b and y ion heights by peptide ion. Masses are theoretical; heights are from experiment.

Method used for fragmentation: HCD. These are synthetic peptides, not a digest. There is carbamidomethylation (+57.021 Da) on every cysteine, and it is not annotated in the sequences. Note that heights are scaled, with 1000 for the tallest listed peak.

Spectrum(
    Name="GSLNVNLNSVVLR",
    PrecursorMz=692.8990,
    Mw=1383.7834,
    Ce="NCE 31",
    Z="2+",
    mz=[145.06,175.12,258.14,288.20,372.19,457.77,471.26,664.39,698.38,812.43,914.54,998.53,1013.61,1127.65],
    relInt=[11,387,1000,556,727,8,390,2,14,70,576,31,152,348],
    ion=["b2+","y1+","b3+","y2+","b4+","y8++","b5+","y12++","b7+","b8+","y8+","b10+","y9+","y10+"]
)

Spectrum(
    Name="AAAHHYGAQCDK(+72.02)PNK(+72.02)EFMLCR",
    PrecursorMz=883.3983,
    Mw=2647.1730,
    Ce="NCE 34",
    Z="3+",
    mz=[175.12,351.18,488.24,651.30,708.32,779.36,907.42],
    relInt=[1000,254,493,356,201,181,270],
    ion=["y1+","b4+","b5+","b6+","b7+","b8+","b9+"]
)

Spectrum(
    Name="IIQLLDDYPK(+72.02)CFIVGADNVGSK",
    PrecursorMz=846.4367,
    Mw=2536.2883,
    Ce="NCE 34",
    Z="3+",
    mz=[147.11,227.18,234.14,291.17,355.23,390.23,468.32,504.28,581.40,619.30,690.34,696.43,747.36,811.46,846.43,959.52,974.52,1106.58,1156.07,1212.61,1271.69],
    relInt=[280,188,59,306,561,164,266,221,90,140,177,45,975,126,1000,273,234,285,62,39,27],
    ion=["y1+","b2+","y2+","y3+","b3+","y4+","b4+","y5+","b5+","y6+","y7+","b6+","y8+","b7+","y9+","y10+","b8+","y11+","y20++","y21++","b10+"]
)

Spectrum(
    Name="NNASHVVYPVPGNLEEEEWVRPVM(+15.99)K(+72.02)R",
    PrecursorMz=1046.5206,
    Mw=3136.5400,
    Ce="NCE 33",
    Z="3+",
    mz=[175.12,229.09,300.13,524.22,623.29,722.36,885.42,1127.07,1178.60,1208.60,1258.14],
    relInt=[606,343,142,583,1000,506,283,318,199,201,225],
    ion=["y1+","b2+","b3+","b5+","b6+","b7+","b8+","y18++","b11+","y19++","y20++"]
)

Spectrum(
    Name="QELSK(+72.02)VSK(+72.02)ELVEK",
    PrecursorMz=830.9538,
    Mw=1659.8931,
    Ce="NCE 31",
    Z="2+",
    mz=[147.11,258.11,276.16,371.19,375.22,458.22,488.31,502.29,617.35,645.86,658.34,693.38,702.40,817.47,904.50,1003.57,1173.60,1203.68,1290.72,1385.75,1403.80,1532.84],
    relInt=[480,767,640,399,578,91,348,63,355,31,70,15,38,311,1000,685,19,375,580,14,142,27],
    ion=["y1+","b2+","y2+","b3+","y3+","b4+","y4+","y8++","y5+","y10++","b5+","b11++","y11++","y6+","y7+","y8+","b9+","y9+","y10+","b11+","y11+","y12+"]
)

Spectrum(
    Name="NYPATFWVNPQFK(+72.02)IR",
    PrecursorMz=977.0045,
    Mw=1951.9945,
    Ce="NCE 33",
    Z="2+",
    mz=[175.12,278.11,288.20,375.17,488.32,635.39,860.50,974.54,1073.61,1259.69,1406.76,1507.81],
    relInt=[521,132,145,214,89,121,841,1000,650,646,172,155],
    ion=["y1+","b2+","y2+","b3+","y3+","y4+","y6+","y7+","y8+","y9+","y10+","y11+"]
)

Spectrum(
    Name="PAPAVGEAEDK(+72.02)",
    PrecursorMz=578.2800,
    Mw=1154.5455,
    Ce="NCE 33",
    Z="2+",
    mz=[169.10,337.19,494.24,529.75,534.24,663.28,720.30,819.37,890.41,987.46,1058.50],
    relInt=[717,84,1000,66,155,54,596,545,505,956,148],
    ion=["b2+","b4+","y9++","y10++","y4+","y5+","y6+","y7+","y8+","y9+","y10+"]
)

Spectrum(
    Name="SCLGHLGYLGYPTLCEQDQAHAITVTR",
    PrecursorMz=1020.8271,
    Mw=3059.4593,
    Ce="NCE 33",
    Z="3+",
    mz=[175.12,248.07,276.17,375.24,399.24,476.28,555.23,589.37,620.33,660.40,668.32,725.34,764.86,797.46,821.40,868.50,888.40,920.45,996.56,1001.49,1001.99,1030.50,1058.51,1087.04,1111.59,1197.08,1221.57,1239.64,1322.15,1350.66,1368.69,1528.72,1532.76,1641.80,1742.85,1839.90],
    relInt=[761,275,240,182,399,797,642,491,163,663,427,330,249,869,121,559,545,811,481,404,181,149,508,207,491,226,1000,347,121,166,384,575,109,139,115,308],
    ion=["y1+","b2+","y2+","y3+","y7++","y4+","b5+","y5+","y11++","y6+","b6+","b7+","y13++","y7+","y14++","y8+","b8+","y16++","y9+","b9+","y17++","y18++","b10+","y19++","y10+","y21++","b11+","y11+","y23++","y24++","y12+","y13+","b14+","y14+","y15+","y16+"]
)

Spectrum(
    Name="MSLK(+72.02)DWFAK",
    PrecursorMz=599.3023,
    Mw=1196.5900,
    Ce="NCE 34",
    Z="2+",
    mz=[147.11,218.15,219.08,365.22,417.20,433.72,490.27,526.25,551.30,666.32,866.44,979.52,1066.56],
    relInt=[385,382,343,326,58,124,139,47,534,773,1000,614,774],
    ion=["y1+","y2+","b2+","y3+","b6++","y6++","y7++","b8++","y4+","y5+","y6+","y7+","y8+"]
)